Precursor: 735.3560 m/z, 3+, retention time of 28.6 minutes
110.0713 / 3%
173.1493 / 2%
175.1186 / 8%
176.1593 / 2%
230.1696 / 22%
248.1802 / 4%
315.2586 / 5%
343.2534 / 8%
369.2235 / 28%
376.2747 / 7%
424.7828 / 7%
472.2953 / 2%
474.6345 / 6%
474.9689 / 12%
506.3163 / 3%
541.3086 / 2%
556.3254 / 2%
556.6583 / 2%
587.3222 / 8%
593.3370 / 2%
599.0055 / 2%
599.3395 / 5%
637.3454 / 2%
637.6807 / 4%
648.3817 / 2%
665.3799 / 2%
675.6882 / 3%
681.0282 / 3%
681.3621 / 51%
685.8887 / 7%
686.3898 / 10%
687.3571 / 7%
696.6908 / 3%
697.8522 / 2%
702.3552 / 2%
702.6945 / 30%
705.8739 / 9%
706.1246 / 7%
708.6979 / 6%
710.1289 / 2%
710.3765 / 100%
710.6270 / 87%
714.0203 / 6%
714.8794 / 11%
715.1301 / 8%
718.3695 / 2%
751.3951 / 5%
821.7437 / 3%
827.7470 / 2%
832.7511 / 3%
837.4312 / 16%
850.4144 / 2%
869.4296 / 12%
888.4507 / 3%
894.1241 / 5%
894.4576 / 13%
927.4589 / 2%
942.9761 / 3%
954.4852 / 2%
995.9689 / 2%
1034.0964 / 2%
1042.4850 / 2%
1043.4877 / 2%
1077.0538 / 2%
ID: [+229.1629]-LYYGGGGGM[+15.9949]GSGRPVT[+79.9663]PPR
Match probability: 0.85
Modifications: a TMT 6/10/11-plex tag on the N-terminus, oxidation on M9 and phosphorylation on T16 | Molecular formula: C90[13C]4H148N26[15N]O30PS | Calculated monoisotopic mass: 2203.0448 Da | Precursor mass error: +0.6 ppm | Backbone bonds with an ion: 5 of 18 | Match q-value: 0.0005 | Protein match: Serine/threonine-protein phosphatase (ppp1caa, Q6NSN6) | Location: 303-321 | Species: Danio rerio | Measured neutral mass: 2203.046 Da | Order taken from the database: Y3-G8, M9-T16
Peak identities: 702.6945 is p-H3PO4+++; 369.2235 is y3; 230.1696 is intact tag; 869.4296 is b16-H3PO4++; 343.2534 is b1; 175.1186 is y1; 714.0203 is p-CH4SO+++; 315.2586 is a1; 506.3163 is b2; 648.3817 is y6-H3PO4; 954.4852 is b8

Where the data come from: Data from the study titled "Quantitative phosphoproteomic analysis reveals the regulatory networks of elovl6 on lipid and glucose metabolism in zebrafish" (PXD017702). Sample organism: Danio rerio. Liver lysis in 8 M urea, trypsin digestion, TMT labelling and pooling, high-pH reverse-phase fractionation into 6 fractions, IMAC phosphopeptide enrichment; nanoLC (EASY-nLC 1000) Q Exactive Plus DDA, HCD. Sample conditions: material: liver; extract: IMAC phosphopeptide enrichment; tmt mix: wild type and elovl6 knockout livers. Proteolysis: trypsin. The fragmentation method was HCD, and the measurements were made on Q Exactive Plus.